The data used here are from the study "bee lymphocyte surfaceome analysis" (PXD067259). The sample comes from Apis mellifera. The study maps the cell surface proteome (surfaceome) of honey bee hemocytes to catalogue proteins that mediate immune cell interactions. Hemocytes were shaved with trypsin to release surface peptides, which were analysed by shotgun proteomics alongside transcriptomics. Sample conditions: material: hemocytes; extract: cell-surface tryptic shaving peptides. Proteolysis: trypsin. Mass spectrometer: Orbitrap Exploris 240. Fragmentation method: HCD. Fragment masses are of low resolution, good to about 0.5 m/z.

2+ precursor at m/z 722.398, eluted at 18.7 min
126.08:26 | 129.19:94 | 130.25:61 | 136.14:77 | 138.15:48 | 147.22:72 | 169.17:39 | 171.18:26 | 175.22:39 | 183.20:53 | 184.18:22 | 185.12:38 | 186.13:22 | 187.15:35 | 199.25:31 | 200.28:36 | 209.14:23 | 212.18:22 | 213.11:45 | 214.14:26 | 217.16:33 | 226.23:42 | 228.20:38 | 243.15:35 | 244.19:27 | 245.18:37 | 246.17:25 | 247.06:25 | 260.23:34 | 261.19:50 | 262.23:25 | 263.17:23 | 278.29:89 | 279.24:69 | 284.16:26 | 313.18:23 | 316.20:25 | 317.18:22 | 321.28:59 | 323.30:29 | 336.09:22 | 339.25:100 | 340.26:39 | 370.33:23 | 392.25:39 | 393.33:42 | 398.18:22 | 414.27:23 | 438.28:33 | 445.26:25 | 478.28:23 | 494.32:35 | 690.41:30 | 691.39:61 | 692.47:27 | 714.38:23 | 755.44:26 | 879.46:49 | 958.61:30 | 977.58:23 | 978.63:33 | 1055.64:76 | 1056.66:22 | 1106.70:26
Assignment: KPIQVSTPVSEMK
Certainty: very strong
Modified residues: none
Molecular formula: C63H110N16O20S
Monoisotopic mass: 1442.7803 Da
Share of listed intensity explained: 25%
Cleavages seen: 7 of 12
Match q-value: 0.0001
Source protein: Uncharacterized protein LOC724160 isoform X1 (724160, A0A7M7FXS7)
Species: Apis mellifera
Residues the ladder does not order: K1-P2, V5-T7, P8-V9, S10-E11
Peak identities: b3 (339.25), y1-H2O (129.19), y2 (278.29), y1 (147.22), b3-H2O (321.28), b2 (226.23), y4 (494.32), y2-H2O (260.23), y6 (690.41), b2-NH3 (209.14), y9 (977.58)